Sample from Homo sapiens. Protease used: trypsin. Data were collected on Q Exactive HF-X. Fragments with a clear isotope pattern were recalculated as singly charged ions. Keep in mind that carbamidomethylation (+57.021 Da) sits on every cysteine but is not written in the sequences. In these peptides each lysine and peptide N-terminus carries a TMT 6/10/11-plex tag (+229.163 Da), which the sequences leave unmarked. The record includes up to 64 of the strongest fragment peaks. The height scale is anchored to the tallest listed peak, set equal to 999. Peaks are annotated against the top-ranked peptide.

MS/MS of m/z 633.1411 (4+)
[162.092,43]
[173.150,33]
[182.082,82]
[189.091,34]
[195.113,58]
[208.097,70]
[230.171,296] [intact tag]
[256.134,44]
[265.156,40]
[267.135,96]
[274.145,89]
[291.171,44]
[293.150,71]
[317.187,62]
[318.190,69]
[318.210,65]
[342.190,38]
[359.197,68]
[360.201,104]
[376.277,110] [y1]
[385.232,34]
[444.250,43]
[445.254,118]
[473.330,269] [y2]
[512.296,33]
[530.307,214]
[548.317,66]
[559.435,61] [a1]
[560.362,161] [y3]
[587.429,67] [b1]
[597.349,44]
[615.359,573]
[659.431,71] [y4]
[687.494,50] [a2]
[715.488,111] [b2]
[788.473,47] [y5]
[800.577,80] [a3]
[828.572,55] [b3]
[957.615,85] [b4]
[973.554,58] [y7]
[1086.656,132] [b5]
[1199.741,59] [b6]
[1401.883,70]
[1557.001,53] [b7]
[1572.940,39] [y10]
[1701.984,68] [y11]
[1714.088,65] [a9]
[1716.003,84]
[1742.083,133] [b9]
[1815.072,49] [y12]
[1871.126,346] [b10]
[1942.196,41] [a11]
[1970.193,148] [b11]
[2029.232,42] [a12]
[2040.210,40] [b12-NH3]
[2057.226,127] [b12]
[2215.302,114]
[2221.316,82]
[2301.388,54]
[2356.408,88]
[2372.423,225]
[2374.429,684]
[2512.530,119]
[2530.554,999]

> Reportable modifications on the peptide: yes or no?
The answer is no.

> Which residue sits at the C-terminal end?
K, that is, lysine.

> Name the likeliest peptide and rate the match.
KQIEELKGQEVSPK, 99%

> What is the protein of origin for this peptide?
Ubiquitin carboxyl-terminal hydrolase isozyme L1 (UCHL1, P09936), residues 65 to 78.

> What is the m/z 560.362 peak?
At m/z 560.362 the ion is y3, which denotes the last 3 residues (SPK), charge 1+.

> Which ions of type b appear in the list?
b1, b2, b3, b4, b5, b6, b7, b9, b10, b11 and b12.

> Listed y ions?
y1, y2, y3, y4, y5, y7, y10, y11 and y12.